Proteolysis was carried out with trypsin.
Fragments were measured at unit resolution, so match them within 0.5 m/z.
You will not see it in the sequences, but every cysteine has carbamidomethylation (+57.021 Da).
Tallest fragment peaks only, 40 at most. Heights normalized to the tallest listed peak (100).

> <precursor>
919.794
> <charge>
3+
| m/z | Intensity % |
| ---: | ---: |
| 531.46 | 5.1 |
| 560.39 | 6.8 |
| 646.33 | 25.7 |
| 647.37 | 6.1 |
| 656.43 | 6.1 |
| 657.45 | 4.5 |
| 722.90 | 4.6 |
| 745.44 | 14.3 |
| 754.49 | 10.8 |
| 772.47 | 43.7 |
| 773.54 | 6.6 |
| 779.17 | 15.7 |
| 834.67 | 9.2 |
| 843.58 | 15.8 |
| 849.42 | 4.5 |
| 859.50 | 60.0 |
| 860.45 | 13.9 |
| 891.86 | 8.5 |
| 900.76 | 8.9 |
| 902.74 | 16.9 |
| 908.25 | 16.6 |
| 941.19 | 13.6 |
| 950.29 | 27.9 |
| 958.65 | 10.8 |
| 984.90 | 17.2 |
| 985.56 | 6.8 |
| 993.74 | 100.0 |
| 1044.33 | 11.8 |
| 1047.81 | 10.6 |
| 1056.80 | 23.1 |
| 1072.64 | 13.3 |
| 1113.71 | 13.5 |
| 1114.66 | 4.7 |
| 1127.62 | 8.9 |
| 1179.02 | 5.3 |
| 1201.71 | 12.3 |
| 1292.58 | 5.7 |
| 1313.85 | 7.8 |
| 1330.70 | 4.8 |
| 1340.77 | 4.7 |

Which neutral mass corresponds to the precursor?
It comes to 2756.360 Da, via (m/z − 1.00728) × 3.

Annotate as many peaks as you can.
m/z 531.46: y4
m/z 646.33: y5
m/z 745.44: y6
m/z 859.50: y7
m/z 958.65: y8
m/z 1072.64: y9
m/z 1201.71: y10
m/z 1330.70: y11
m/z 722.90: y12^2
m/z 993.74: y17^2
m/z 1044.33: y18^2
m/z 849.42: y22^3
m/z 772.47: b7
m/z 1113.71: b10
m/z 1313.85: b12
m/z 779.17: b14^2
m/z 843.58: b15^2
m/z 900.76: b16^2
m/z 950.29: b17^2
m/z 1056.80: b19^2
m/z 754.49: b7-18
m/z 834.67: b15-18^2
m/z 941.19: b17-18^2
m/z 1047.81: b19-18^2
m/z 647.37: y5 isotope
m/z 773.54: b7 isotope
m/z 860.45: y7 isotope
m/z 1114.66: b10 isotope

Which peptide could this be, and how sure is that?
VINKSETPPFSINEENVNVDENIR
P(correct): 99%

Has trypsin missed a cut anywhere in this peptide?
The peptide has 1, after K4.

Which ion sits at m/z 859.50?
The peak at m/z 859.50 is y7: the last 7 residues (NVDENIR), charge 1+.